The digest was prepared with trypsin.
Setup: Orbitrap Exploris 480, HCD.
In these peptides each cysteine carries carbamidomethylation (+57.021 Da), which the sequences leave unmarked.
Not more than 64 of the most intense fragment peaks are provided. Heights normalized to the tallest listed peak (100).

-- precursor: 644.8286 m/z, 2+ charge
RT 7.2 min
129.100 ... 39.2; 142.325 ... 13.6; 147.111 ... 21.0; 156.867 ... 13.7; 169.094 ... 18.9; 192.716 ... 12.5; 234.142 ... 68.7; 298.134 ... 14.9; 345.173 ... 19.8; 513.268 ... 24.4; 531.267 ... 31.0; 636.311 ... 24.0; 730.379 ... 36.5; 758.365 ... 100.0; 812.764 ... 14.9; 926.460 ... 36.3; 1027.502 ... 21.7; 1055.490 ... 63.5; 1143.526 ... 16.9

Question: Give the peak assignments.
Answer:
* 147.111 = y1
* 234.142 = y2
* 531.267 = y5
* 345.173 = y7(2+)
* 513.268 = b5
* 758.365 = b8
* 926.460 = b10
* 1055.490 = b11
* 129.100 = y1-H2O
* 1027.502 = a11
* 636.311 = precursor-NH3(2+)
* 169.094 = int. AP
* 298.134 = int. PAE

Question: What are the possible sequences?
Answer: RGAIDSSAPAESK
Conf.: 99%

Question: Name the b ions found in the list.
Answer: b5, b8, b10 and b11.

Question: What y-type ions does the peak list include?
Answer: y1, y2, y5 and y7.

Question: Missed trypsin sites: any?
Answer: Cleavage did not occur after R1; the total is 1.